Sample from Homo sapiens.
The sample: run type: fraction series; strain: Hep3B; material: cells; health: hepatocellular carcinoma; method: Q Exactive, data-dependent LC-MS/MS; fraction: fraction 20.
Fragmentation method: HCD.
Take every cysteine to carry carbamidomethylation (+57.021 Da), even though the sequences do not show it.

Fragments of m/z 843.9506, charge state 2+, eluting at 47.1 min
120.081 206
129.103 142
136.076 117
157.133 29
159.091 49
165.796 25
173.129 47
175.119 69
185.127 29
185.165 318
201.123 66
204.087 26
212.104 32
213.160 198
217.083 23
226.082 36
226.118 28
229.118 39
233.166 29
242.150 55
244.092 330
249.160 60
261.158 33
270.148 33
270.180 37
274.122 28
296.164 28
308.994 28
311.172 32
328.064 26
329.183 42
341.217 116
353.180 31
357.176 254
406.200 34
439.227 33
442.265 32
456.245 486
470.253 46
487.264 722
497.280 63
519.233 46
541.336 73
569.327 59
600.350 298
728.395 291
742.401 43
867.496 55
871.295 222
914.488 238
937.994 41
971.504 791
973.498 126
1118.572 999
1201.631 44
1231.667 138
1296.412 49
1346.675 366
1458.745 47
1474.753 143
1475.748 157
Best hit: VIQDIFGWQLPNTR
P(correct): 99%
Mods: none; Monoisotopic mass: 1685.8889 Da; Error: -1.4 ppm; Matched intensity: 80%; Cleavages seen: 10 of 13; Organism: Homo sapiens
Fragment annotation: 120.08 imm F, 159.09 imm W, 175.12 y1, 185.17 a2, 201.12 int. DI-28, 212.10 int. PN, 213.16 b2, 229.12 int. DI, 233.17 int. IF-28, 242.15 int. IQ, 244.09 int. QD, 261.16 int. IF, 341.22 b3, 357.18 int. IQD, 439.23 b4-17, 456.25 b4, 487.26 y4, 519.23 int. FGWQ, 541.34 a5, 569.33 b5, 600.35 y5, 728.40 y6, 914.49 y7, 971.50 y8, 1118.57 y9, 1231.67 y10, 1346.68 y11, 1474.75 y12, 1475.75 y12 M+1